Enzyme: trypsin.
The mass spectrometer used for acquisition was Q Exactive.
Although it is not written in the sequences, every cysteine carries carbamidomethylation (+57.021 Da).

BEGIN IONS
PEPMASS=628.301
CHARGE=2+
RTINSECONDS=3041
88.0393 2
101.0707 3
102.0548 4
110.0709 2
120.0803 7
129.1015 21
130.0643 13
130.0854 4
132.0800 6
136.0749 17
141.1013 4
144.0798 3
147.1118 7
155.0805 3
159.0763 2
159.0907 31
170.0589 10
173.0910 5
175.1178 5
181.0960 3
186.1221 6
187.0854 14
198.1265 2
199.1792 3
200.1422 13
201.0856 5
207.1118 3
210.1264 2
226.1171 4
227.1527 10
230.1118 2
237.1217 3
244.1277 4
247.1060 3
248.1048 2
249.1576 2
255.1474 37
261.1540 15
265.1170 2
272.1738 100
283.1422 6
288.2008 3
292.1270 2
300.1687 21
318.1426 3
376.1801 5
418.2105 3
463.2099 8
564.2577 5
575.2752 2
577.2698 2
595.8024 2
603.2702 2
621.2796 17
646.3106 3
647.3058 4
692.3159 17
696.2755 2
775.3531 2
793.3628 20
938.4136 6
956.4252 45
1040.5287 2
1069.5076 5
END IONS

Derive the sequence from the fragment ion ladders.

The precursor m/z of 628.301 at charge 2+ translates to a neutral mass of 1254.587 Da.

Stepping through the y ions from the C-terminus, beginning from water plus a proton (19.018):
y1 147.1118: +128.0940 = K
y2 261.1540: +114.0422 = N
y3 376.1801: +115.0261 = D
y4 463.2099: +87.0298 = S
y5 564.2577: +101.0478 = T
y6 621.2796: +57.0219 = G
y7 692.3159: +71.0363 = A
y8 793.3628: +101.0469 = T
y9 956.4252: +163.0624 = Y
y10 1069.5076: +113.0824 = L/I
Step from the final y ion to the whole peptide (MH+): 186.09 = W

WIYTAGTSDNK is the matched peptide, and its calculated mass is 1254.588 Da. Note that the steps do not separate L from I.

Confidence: 99%
Peak annotations:
- immonium D, 88.0393
- y1-H2O, 129.1015
- y1-NH3, 130.0854
- immonium Y, 136.0749
- y1, 147.1118
- int TA-H2O, 155.0805
- int GT, 159.0763
- immonium W, 159.0907
- int TA, 173.0910
- int TAG, 230.1118
- int YT-CO, 237.1217
- y2-NH3, 244.1277
- int YT-H2O, 247.1060
- y2, 261.1540
- int YT, 265.1170
- a2, 272.1738
- b2, 300.1687
- y3, 376.1801
- y4, 463.2099
- y5, 564.2577
- y6-H2O, 603.2702
- y6, 621.2796
- y7, 692.3159
- y8-H2O, 775.3531
- y8, 793.3628
- y9-H2O, 938.4136
- y9, 956.4252
- y10, 1069.5076